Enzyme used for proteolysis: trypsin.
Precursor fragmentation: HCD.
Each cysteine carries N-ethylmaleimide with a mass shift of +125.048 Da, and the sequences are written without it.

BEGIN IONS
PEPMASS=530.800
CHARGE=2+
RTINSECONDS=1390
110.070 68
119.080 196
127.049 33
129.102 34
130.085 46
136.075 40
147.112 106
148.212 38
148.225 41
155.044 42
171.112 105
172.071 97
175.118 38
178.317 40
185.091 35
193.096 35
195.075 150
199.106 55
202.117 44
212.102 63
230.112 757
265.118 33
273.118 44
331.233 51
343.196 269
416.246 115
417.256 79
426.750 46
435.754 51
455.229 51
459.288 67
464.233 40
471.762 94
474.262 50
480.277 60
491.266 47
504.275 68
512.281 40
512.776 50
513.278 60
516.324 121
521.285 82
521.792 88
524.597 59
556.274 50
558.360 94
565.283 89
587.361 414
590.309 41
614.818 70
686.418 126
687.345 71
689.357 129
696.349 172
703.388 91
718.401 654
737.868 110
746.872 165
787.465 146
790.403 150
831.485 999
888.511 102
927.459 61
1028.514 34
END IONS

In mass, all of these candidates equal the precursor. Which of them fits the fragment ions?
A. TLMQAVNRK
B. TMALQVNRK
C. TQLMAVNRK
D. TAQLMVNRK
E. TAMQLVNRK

Pick C, TQLMAVNRK.

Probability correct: 99%
Peak annotations: {"147.11": "y1", "417.26": "y3", "516.32": "y4", "587.36": "y5", "718.40": "y6", "831.49": "y7", "416.25": "y7(2+)", "480.28": "y8(2+)", "230.11": "b2", "343.20": "b3", "129.10": "y1-18", "130.09": "y1-17", "471.76": "y8-17(2+)", "212.10": "b2-18", "202.12": "a2", "521.79": "precursor-18(2+)", "171.11": "int(AV)"}
Likely co-fragmented peptide: GNTTQVQAIK, 2+, precursor 530.29. Ions: b2 172.07, b3 273.12, y3 331.23, y4 459.29, y5 558.36, y6 686.42, y7 787.47, y8 888.51